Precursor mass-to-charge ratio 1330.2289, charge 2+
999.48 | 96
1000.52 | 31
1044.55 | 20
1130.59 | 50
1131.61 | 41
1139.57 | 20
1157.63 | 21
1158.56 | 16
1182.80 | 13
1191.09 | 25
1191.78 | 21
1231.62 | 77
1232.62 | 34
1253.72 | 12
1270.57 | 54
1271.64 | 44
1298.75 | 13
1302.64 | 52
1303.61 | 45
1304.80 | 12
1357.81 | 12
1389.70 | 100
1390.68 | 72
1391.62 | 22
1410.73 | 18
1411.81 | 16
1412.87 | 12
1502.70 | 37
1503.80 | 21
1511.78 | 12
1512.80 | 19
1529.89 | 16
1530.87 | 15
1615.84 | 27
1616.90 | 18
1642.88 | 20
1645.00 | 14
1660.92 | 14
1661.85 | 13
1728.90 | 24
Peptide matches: {"FMPQSIQVILLSATMPVEVLDVTK": "90%"}
Chemical formula: C121H203N27O35S2
Monoisotopic mass: 2658.4376 Da
Matched intensity: 91%
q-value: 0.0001
Residues the ladder does not order: F1-M2, P3-V8, P16-K24
Peak labels:
999.48 | 96 y9
1000.52 | 31 y9 iso1
1044.55 | 20 b9
1130.59 | 50 y10
1131.61 | 41 y10 iso1
1139.57 | 20 b10-H2O
1157.63 | 21 b10
1158.56 | 16 b10 iso1
1182.80 | 13 ?
1191.09 | 25 y22 2+
1191.78 | 21 ?
1231.62 | 77 y11
1232.62 | 34 y11 iso1
1253.72 | 12 b11-NH3
1270.57 | 54 b11
1271.64 | 44 b11 iso1
1298.75 | 13 ?
1302.64 | 52 y12
1303.61 | 45 y12 iso1
1304.80 | 12 ?
1357.81 | 12 b12
1389.70 | 100 y13
1390.68 | 72 y13 iso1
1391.62 | 22 ?
1410.73 | 18 b13-H2O
1411.81 | 16 b13-H2O iso1
1412.87 | 12 ?
1502.70 | 37 y14
1503.80 | 21 y14 iso1
1511.78 | 12 b14-H2O
1512.80 | 19 b14-NH3
1529.89 | 16 b14
1530.87 | 15 b14 iso1
1615.84 | 27 y15
1616.90 | 18 y15 iso1
1642.88 | 20 b15-H2O
1645.00 | 14 ?
1660.92 | 14 b15
1661.85 | 13 b15 iso1
1728.90 | 24 y16

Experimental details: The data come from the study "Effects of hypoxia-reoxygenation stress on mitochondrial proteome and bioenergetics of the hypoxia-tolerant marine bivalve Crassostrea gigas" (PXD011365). Sample species: Magallana gigas. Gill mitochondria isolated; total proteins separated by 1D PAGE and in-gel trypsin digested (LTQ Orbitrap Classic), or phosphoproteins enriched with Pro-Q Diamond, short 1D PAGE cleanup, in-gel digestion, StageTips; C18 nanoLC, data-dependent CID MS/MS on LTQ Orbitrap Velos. Recorded for this sample: material: gill mitochondria; extract: phosphoprotein-enriched mitochondrial proteins. Enzyme: trypsin. Fragment m/z values are accurate only to about 0.5.